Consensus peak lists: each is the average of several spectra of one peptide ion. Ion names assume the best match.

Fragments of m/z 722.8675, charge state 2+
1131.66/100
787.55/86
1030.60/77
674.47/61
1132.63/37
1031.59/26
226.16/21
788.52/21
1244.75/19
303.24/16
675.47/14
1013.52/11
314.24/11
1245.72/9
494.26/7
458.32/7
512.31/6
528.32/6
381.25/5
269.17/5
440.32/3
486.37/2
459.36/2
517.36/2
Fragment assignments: 303.24 is y2 | 314.24 is b3 | 512.31 is b5-17 | 528.32 is y4-17 | 674.47 is y5 | 675.47 is y5 isotope | 787.55 is y6 | 788.52 is y6 isotope | 1013.52 is y8-17 | 1030.60 is y8 | 1031.59 is y8 isotope | 1131.66 is y9 | 1132.63 is y9 isotope | 1244.75 is y10 | 1245.72 is y10 isotope
Top candidate: AEITNELEELQR
P(correct): 0.99
Modified residues: none | Molecular formula: C60H101N17O24 | Calculated mass: 1443.7205 Da | Share of listed intensity explained: 90% | Bond coverage: 6 of 11

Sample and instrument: Sample organism: Zea mays. The method of fragmentation was HCD. Fragment masses are of low resolution, good to about 0.5 m/z.